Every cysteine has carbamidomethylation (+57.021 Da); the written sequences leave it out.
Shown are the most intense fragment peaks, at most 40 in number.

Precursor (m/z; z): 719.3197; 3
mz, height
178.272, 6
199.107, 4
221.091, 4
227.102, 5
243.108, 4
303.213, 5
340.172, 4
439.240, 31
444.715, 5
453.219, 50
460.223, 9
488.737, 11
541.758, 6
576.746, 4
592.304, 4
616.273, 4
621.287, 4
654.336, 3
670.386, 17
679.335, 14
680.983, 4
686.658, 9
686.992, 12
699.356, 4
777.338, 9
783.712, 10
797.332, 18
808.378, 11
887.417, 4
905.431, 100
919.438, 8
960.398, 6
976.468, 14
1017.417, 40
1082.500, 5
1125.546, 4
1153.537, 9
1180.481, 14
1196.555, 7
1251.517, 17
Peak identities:
303.213 y_2
592.304 y_5
679.335 y_6
340.172 y_6++
808.378 y_7
905.431 y_8
453.219 y_8++
976.468 y_9
488.737 y_9++
1196.555 y_11
797.332 b_6
960.398 b_7
1017.417 b_8
1180.481 b_9
1251.517 b_10
887.417 y_8-H2O
439.240 b_4-H3PO4
699.356 b_6-H3PO4
919.438 b_8-H3PO4
460.223 b_8-H3PO4++
1082.500 b_9-H3PO4
541.758 b_9-H3PO4++
1153.537 b_10-H3PO4
686.658 precursor-H3PO4+++
199.107 int. PE-CO
221.091 int. YG
227.102 int. PE
686.992 precursor-H3PO4+++ 13C
Possible identities: {"RNS(+79.97)VPYYGYAPESSSDRK": "99%"}
Modifications: phosphorylation on S3
Chemical formula: C90H135N26O34P
Explained intensity: 85%
Measured neutral mass: 2154.937 Da
Residues the ladder does not order: R1-Y6, S14-D16, R17-K18

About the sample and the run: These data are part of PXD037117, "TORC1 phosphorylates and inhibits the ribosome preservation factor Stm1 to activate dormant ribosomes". Species listed for the study: Saccharomyces cerevisiae and Homo sapiens. The sample: extract: phosphopeptides (Fe(III)-IMAC enrichment). Acquisition instrument: Orbitrap Fusion Lumos.